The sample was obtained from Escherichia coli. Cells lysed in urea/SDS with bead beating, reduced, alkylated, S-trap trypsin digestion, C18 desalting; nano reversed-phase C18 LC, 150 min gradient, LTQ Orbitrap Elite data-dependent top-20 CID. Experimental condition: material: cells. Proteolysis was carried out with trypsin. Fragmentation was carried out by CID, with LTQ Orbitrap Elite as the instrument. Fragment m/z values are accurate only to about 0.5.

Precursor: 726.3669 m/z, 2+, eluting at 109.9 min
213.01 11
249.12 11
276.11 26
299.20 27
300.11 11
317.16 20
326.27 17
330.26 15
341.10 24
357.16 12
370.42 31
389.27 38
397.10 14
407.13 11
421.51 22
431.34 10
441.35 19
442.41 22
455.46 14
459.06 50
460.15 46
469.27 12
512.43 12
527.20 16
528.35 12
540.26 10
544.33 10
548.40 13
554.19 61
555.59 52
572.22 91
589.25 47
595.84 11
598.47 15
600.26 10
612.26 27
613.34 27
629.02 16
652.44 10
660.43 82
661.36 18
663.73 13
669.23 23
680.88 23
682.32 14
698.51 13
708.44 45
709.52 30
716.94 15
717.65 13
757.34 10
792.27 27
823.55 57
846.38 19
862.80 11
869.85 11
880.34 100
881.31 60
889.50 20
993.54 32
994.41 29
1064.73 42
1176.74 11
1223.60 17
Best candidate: NSDAALGYAEALTR - 99%
Error: +9.7 ppm
Matched intensity: 51%
Bonds covered: 9 of 13
Protein: Cytochrome c-type biogenesis protein CcmH (ccmH, P0ABM9)
Residues: 255-268
Organism: Escherichia coli
Neutral mass: 1450.719 Da
Ion assignments: {"y2+": 276.11, "y3+": 389.27, "y5+": 589.25, "y6+": 660.43, "y7+": 823.55, "y8+": 880.34, "y9+": 993.54, "y10+": 1064.73, "b3+": 317.16, "b5+": 459.06, "b6+": 572.22, "b8+": 792.27, "b3-H2O+": 299.20, "b6-H2O+": 554.19, "b7-NH3+": 612.26, "b9-NH3+": 846.38, "a6+": 544.33, "y6+ isotope": 661.36, "y8+ isotope": 881.31}